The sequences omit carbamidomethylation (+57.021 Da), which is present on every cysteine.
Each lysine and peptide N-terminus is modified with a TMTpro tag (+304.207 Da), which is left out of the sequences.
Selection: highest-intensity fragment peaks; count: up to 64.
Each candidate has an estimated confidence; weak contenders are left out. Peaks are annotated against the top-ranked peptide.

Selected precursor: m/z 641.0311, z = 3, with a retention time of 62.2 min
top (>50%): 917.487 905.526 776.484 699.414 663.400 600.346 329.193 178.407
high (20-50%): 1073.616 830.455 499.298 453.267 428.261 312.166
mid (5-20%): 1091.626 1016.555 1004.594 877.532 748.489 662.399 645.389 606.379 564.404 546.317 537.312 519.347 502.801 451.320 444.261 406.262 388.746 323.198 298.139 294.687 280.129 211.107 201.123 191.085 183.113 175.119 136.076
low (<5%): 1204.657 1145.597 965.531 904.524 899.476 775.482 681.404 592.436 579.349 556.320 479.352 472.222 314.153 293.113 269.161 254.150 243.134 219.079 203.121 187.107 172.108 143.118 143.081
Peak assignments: y1 +R at 175.119; y3 +PG at 329.193; y4 +V at 428.261; y5 +A at 499.298; y6 +T at 600.346; y7 +V at 699.414; y8 +M at 830.455; y9 +S at 917.487; y10 +V at 1016.555; y11 +E at 1145.597; b1 +T at 406.262; b2 +L at 519.347; b3 +S at 606.379; b4 +G at 663.400; b5 +L at 776.484; b6 +E at 905.526; b7 +V at 1004.594; b8 +S at 1091.626; y3-17 at 312.166; y7-18 at 681.404; y9-18 at 899.476; b4-18 at 645.389; b8-18 at 1073.616; b9-18 at 1204.657; a5 at 748.489; a6 at 877.532; LS-18 internal at 183.113; VS internal at 187.107; SM-28 internal at 191.085; LS internal at 201.123; SM internal at 219.079; LE internal at 243.134; VPG internal at 254.150
Best candidate: TLSGLEVSMVTAVPGR
Reliability: firm, 99%
Modifications: only the fixed ones | Monoisotopic mass: 1920.0675 Da | Intensity explained: 77% | From protein: Glutathione reductase, mitochondrial (GSR, P00390) | Location: 301-316 | Order not fixed by the main ion series: P14-G15

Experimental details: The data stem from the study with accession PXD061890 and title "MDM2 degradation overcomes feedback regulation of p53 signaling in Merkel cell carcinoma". In terms of species, the sample is from Homo sapiens. Proteins were cut into peptides with trypsin. Precursors were fragmented using HCD; instrument: Orbitrap Fusion Lumos.